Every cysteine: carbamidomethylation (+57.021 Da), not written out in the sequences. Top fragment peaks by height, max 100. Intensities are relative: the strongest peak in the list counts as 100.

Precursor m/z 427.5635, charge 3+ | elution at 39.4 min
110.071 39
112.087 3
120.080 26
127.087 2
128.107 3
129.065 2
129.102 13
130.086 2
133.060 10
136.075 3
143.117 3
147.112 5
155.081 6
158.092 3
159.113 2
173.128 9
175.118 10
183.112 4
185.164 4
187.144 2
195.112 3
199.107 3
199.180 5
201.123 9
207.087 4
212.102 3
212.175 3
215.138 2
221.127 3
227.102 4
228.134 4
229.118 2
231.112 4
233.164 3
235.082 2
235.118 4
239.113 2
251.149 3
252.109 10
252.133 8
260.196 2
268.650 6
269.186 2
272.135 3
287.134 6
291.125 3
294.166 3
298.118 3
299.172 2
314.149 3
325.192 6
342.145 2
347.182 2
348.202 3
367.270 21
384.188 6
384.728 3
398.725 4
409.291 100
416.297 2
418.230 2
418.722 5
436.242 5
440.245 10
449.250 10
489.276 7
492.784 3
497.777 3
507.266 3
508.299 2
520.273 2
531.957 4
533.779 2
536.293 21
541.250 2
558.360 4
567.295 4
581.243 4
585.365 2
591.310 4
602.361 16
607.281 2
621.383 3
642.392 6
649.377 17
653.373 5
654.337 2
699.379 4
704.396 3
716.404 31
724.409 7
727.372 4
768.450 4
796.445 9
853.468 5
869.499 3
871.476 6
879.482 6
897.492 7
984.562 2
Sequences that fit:
- RHLEIFTPPGGG (0.99)
Modified residues: none
Formula: C58H89N17O16
Monoisotopic mass: 1279.6673 Da
Share of listed intensity explained: 33%
Bond coverage: 7 of 11
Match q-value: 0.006
Precursor neutral mass: 1279.669 Da
Specificity: one end was not made by the enzyme
Stretches of unproven order: R1-H2, L3-E4, P9-G10
Fragment matches: 110.071 -> imm H | 120.080 -> imm F | 536.293 -> b4 | 649.377 -> b5 | 449.250 -> b7²⁺ | 440.245 -> b7-H2O²⁺ | 133.060 -> y2 | 796.445 -> b6 | 252.133 -> internal PPG | 897.492 -> b7 | 325.192 -> b5²⁺ | 879.482 -> b7-H2O | 268.650 -> b4²⁺ | 384.188 -> y5 | 287.134 -> y4 | 768.450 -> a6 | 727.372 -> y8-H2O | 398.725 -> b6²⁺ | 212.102 -> internal PGG | 294.166 -> b2 | 621.383 -> a5 | 869.499 -> a7 | 112.087 -> imm R-NH3 | 497.777 -> b8²⁺ | 508.299 -> a4

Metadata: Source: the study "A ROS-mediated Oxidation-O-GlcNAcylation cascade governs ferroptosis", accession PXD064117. In terms of species, the sample is from Homo sapiens. The sample: material: immunoprecipitated FOXK2 protein; extract: FOXK2 immunoprecipitation, S-Trap digest. The proteins had been digested by trypsin. How were the spectra acquired? On Orbitrap Fusion Lumos, using HCD.